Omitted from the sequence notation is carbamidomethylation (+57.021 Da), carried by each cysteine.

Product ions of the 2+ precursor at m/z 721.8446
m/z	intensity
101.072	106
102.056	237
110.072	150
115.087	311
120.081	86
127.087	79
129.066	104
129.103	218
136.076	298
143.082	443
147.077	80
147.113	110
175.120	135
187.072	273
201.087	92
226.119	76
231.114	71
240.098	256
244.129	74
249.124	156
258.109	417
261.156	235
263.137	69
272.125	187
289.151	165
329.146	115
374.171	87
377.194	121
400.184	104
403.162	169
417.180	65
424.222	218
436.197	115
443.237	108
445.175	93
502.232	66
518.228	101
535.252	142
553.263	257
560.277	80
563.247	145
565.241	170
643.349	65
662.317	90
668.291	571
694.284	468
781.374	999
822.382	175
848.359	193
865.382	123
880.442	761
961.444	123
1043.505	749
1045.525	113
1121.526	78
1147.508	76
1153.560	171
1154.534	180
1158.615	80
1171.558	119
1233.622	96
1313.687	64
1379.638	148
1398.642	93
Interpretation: AAEQYVIDEYNK (99%)
Modifications: none; Elemental formula: C64H95N15O23; Explained intensity: 63%; Backbone bonds with an ion: 10 of 11; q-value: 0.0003; Observed mass: 1441.675 Da; Order taken from the database: none
Fragment annotation:
Imm-Q	101.07
Imm-E	102.06
a2	115.09
y1-18	129.10
Imm-Y	136.08
b2	143.08
y1	147.11
internal AE	201.09
internal EQ-18	240.10
a3	244.13
internal EQ	258.11
y2	261.16
b3	272.13
internal AEQ	329.15
b4	400.18
y3	424.22
y4-18	535.25
y4	553.26
b5	563.25
b6	662.32
y5	668.29
y6	781.37
y7	880.44
y8	1043.51
y9-18	1153.56
y9-17	1154.53
y9	1171.56

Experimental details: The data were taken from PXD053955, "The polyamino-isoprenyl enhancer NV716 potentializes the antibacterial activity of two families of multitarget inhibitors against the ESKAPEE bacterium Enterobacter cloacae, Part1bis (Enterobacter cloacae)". The sample derives from Enterobacter cloacae. Recorded for this sample: strain: ATCC 23355; material: cell lysate; extract: streptavidin enrichment of click-labelled proteins. The digest was prepared with trypsin. The data come from Q Exactive Plus. Note that fragments of known charge are reported as if singly charged.